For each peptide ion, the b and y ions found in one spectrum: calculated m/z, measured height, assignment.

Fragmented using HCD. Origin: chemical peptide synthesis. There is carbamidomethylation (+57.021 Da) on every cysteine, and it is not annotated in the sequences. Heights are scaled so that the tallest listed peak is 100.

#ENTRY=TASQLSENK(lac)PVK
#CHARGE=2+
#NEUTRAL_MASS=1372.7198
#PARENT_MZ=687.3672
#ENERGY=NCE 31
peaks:
147.113 = 100 [y1]
173.092 = 38 [b2]
246.181 = 2 [y2]
260.124 = 6 [b3]
343.234 = 24 [y3]
388.183 = 8 [b4]
501.267 = 9 [b5]
543.350 = 6 [y4]
601.325 = 3 [y10^2]
614.314 = 7 [b11^2]
636.843 = 3 [y11^2]
657.393 = 19 [y5]
786.436 = 4 [y6]
873.468 = 59 [y7]
986.552 = 40 [y8]
1031.500 = 5 [b9]
1114.610 = 6 [y9]
1201.642 = 10 [y10]
1227.622 = 1 [b11]

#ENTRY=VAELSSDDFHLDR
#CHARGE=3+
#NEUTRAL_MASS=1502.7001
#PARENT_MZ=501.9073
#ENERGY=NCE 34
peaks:
171.113 = 30 [b2]
175.119 = 100 [y1]
270.648 = 4 [y4^2]
290.146 = 9 [y2]
300.155 = 8 [b3]
344.182 = 5 [y5^2]
403.230 = 15 [y3]
459.209 = 4 [y7^2]
502.725 = 10 [y8^2]
540.289 = 18 [y4]
546.241 = 17 [y9^2]
602.783 = 2 [y10^2]
687.357 = 16 [y5]
802.384 = 11 [y6]
917.411 = 10 [y7]
1004.443 = 17 [y8]
1091.475 = 30 [y9]
1204.559 = 4 [y10]

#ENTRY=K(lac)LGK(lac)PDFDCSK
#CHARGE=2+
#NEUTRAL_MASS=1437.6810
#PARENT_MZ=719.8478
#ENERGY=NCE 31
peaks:
147.113 = 56 [y1]
234.145 = 10 [y2]
314.207 = 100 [b2]
371.229 = 100 [b3]
394.175 = 3 [y3]
523.264 = 5 [b8^2]
571.345 = 46 [b4]
603.279 = 5 [b9^2]
619.790 = 1 [y10^2]
783.425 = 2 [b6]
930.493 = 6 [b7]
1125.488 = 12 [y9]
1205.551 = 20 [b9]

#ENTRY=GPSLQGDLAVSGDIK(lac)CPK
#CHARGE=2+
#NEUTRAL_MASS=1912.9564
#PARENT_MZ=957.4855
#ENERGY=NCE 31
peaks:
147.113 = 36 [y1]
155.081 = 60 [b2]
242.114 = 100 [b3]
244.166 = 66 [y2]
355.198 = 43 [b4]
483.256 = 21 [b5]
540.278 = 5 [b6]
655.305 = 28 [b7]
687.850 = 5 [y12^2]
768.389 = 15 [b8]
839.426 = 16 [b9]
889.445 = 22 [y7]
938.494 = 18 [b10]
976.477 = 1 [y8]
1025.526 = 4 [b11]
1082.548 = 1 [b12]
1197.575 = 6 [b13]
1310.659 = 5 [b14]
1431.715 = 13 [y13]
1510.775 = 2 [b15]
1670.805 = 2 [b16]

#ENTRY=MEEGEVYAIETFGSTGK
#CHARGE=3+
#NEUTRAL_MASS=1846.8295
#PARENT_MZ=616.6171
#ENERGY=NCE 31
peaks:
147.113 = 94 [y1]
204.134 = 18 [y2]
225.121 = 6 [y5^2]
261.090 = 26 [b2]
298.656 = 15 [y6^2]
305.182 = 27 [y3]
349.179 = 5 [y7^2]
390.133 = 12 [b3]
392.214 = 14 [y4]
447.154 = 12 [b4]
449.235 = 81 [y5]
505.761 = 1 [y10^2]
576.197 = 27 [b5]
587.293 = 12 [y11^2]
596.304 = 61 [y6]
636.827 = 1 [y12^2]
675.265 = 46 [b6]
697.352 = 91 [y7]
701.348 = 3 [y13^2]
794.380 = 1 [y15^2]
826.394 = 100 [y8]
838.329 = 36 [b7]
909.366 = 18 [b8]
939.478 = 25 [y9]
1010.515 = 21 [y10]
1272.647 = 1 [y12]